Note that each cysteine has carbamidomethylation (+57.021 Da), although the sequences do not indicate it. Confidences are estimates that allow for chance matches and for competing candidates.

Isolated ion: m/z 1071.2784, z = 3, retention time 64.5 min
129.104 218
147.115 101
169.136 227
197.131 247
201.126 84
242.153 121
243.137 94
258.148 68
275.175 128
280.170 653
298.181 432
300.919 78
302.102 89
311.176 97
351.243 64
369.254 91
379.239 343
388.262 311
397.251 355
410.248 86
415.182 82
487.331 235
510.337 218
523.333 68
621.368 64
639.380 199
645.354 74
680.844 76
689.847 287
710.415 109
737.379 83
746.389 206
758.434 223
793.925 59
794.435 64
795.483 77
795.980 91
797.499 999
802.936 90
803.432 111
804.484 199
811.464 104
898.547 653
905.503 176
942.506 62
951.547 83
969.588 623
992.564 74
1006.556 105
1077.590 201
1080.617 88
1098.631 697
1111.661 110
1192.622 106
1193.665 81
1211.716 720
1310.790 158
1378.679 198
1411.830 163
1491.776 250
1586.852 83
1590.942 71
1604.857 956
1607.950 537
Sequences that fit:
  KVGMTQIFTAN[+0.9840]GELIPVTVIEATPNVVLQK	98%
Chemical formula: C145H243N35O44S
Precursor mass error: +17.4 ppm
Matched intensity: 90%
Cleavages seen: 20 of 29
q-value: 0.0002
Protein match: Large ribosomal subunit protein uL3 (rplC, A0A1D2JVA2)
Protein positions: 9-38
Order taken from the database: K1-Q6, G12-E13, P16-V17, P24-V26
Marked peaks: 129.104 -> y1-18; 147.115 -> y1; 169.136 -> internal-PV-28; 197.131 -> internal-PV; 201.126 -> internal-VT; 242.153 -> internal-QI; 243.137 -> internal-EL; 258.148 -> y2-17; 275.175 -> y2; 280.170 -> internal-PVT-18; 298.181 -> internal-PVT; 302.102 -> internal-N[+0.9840]GE; 311.176 -> internal-PNV; 388.262 -> y3; 397.251 -> internal-PVTV; 410.248 -> internal-PNVV; 487.331 -> y4; 510.337 -> internal-PVTVI; 523.333 -> internal-PNVVL; 639.380 -> internal-PVTVIE; 645.354 -> b6; 680.844 -> b13-18^2+; 689.847 -> b13^2+; 737.379 -> b14-18^2+; 746.389 -> b14^2+; 758.434 -> b7; 793.925 -> b15-18^2+; 795.483 -> y15-18^2+; 795.980 -> y15-18^2+ M+1; 797.499 -> y7; 802.936 -> b15^2+; 803.432 -> b15^2+ M+1; 804.484 -> y15^2+; 898.547 -> y8; 905.503 -> b8; 942.506 -> b18-18^2+; 969.588 -> y9; 1006.556 -> b9; 1077.590 -> b10; 1080.617 -> y10-18; 1098.631 -> y10; 1192.622 -> b11; 1211.716 -> y11; 1310.790 -> y12; 1378.679 -> b13; 1411.830 -> y13; 1491.776 -> b14; 1586.852 -> b15-18; 1590.942 -> y15-17; 1604.857 -> b15; 1607.950 -> y15

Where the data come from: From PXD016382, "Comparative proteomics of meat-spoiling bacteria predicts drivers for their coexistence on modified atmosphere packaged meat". The sample: material: bacterial cells; medium: meat simulation medium; time: exponential growth phase. Protein digestion was performed with trypsin. The measurements used Q Exactive HF-X as the mass spectrometer and HCD for fragmentation.